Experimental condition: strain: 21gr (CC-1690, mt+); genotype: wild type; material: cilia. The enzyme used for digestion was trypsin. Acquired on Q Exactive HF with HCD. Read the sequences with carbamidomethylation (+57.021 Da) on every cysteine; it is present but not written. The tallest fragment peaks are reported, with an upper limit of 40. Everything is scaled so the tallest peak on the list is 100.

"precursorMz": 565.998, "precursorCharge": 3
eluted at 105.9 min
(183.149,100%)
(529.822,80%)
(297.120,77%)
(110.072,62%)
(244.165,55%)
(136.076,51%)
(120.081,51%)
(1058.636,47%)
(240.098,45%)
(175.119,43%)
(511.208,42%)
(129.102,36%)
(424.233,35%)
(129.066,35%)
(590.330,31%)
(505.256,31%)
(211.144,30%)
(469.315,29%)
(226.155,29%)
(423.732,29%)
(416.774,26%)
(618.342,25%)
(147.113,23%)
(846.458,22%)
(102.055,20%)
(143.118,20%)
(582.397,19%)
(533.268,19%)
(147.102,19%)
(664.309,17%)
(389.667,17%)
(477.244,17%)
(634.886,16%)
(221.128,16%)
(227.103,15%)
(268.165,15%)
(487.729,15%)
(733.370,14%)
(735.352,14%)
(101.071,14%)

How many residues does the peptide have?
Length: 15 residues.

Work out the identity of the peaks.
{"147.113": "y1 +K", "244.165": "y2 +P", "469.315": "y4 +PK", "582.397": "y5 +L", "416.774": "y7(2+) +HL", "1058.636": "y9 +PE", "529.822": "y9(2+)", "634.886": "y11(2+) +PI", "129.102": "y1-H2O", "226.155": "y2-H2O", "240.098": "b2-H2O", "297.120": "b3-H2O", "102.055": "a1", "268.165": "GLP internal", "477.244": "IPEH internal", "590.330": "PEHLL internal", "101.071": "imm(Q)", "110.072": "imm(H)"}

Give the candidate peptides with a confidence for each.
EQGLPIPEHLLPKPK (very strong)

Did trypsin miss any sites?
No.

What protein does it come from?
Uncharacterized protein (CHLRE_12g513650v5, A8JHA7), residues 120 to 134.

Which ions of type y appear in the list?
y1, y2, y4, y5, y7, y9 and y11.

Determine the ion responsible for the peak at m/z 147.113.
m/z 147.113 = y1; the last residue (K), charge 1+.